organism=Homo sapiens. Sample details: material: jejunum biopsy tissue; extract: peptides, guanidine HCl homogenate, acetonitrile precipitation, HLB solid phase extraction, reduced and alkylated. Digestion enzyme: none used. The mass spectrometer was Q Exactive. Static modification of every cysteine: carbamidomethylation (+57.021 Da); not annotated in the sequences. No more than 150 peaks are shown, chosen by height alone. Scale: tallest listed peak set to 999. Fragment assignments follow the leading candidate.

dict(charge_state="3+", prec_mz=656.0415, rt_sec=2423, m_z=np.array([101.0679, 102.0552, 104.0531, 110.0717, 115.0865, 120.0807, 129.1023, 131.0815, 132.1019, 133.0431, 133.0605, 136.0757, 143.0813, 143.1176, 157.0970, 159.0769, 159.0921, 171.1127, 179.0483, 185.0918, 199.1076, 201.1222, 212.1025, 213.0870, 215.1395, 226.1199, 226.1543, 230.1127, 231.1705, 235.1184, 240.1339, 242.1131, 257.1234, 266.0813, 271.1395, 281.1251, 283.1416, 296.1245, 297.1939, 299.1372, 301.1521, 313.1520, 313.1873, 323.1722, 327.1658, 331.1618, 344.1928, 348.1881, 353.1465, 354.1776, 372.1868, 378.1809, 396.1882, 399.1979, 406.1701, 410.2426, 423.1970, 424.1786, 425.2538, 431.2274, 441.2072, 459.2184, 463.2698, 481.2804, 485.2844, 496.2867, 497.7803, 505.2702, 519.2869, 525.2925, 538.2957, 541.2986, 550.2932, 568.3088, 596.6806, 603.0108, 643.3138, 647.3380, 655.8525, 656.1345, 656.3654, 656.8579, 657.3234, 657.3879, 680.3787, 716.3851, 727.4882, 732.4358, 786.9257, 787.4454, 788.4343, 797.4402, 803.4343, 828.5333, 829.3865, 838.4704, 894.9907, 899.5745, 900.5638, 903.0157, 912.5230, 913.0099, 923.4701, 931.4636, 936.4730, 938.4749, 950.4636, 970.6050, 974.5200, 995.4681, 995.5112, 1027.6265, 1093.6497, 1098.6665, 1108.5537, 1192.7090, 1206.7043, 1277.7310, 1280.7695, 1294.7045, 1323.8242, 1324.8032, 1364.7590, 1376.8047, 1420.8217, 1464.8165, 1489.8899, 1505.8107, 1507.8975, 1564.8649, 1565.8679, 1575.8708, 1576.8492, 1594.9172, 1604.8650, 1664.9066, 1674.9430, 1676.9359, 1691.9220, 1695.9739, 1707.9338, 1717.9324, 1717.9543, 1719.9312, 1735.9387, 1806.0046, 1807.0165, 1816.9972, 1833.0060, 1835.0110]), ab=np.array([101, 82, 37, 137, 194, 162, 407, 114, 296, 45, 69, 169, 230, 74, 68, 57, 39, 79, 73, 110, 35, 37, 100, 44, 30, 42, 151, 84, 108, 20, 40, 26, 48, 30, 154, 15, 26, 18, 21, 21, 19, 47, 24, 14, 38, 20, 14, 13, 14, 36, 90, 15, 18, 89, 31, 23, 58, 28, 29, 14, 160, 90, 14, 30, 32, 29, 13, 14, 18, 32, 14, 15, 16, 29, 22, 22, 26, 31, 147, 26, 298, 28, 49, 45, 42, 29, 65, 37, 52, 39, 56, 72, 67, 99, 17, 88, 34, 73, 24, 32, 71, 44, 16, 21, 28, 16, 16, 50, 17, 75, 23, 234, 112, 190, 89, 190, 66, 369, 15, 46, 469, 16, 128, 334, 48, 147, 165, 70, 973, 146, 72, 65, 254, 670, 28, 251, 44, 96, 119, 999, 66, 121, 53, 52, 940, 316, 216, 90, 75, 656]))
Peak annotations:
- y18, 1695.9739
- y16, 1507.8975
- b19, 1735.9387
- y17, 1594.9172
- b20, 1835.0110
- y14, 1323.8242
- y19-H2O, 1806.0046
- y1, 132.1019
- b18, 1664.9066
- y11, 1027.6265
- b2, 143.0813
- a20, 1807.0165
- a2, 115.0865
- y12, 1098.6665
- y16-H2O, 1489.8899
- b5-H2O, 441.2072
- b3, 271.1395
- int. PK, 226.1543
- b19-H2O, 1717.9324
- int. TG-CO, 131.0815
- int. SP, 185.0918
- y2, 231.1705
- int. QT-H2O, 212.1025
- y8, 828.5333
- b5, 459.2184
- b20-H2O, 1816.9972
- b4, 372.1868
- int. QT, 230.1127
- int. VA, 171.1127
- int. VA-CO, 143.1176
- y9, 899.5745
- y19++, 912.5230
- int. SP-CO, 157.0970
- y7, 727.4882
- int. TG, 159.0769
- y10, 970.6050
- b4-H2O, 354.1776
- int. PSPKA, 481.2804
- int. PKAGA, 425.2538
- int. PKAGAA, 496.2867
- b7, 643.3138
- int. AQT-H2O, 283.1416
- int. SPK, 313.1873
- int. PSPK, 410.2426
- int. PKA, 297.1939
- int. AQT, 301.1521
- int. PSPKAG, 538.2957
- a4, 344.1928
- a5, 431.2274
Proposed peptide: AAQTSPSPKAGAATGRIVAVI
Chance of being right: 99%
Chemical formula: C85H148N26O27
Error: +1.0 ppm
Backbone bonds with an ion: 14 of 20
Protein: ATP synthase F(1) complex subunit beta, mitochondrial (ATP5F1B, P06576)
Position in protein: 47-67
Precursor neutral mass: 1965.103 Da
Order not shown by the fragments: P6-S7, P8-K9, G15-V18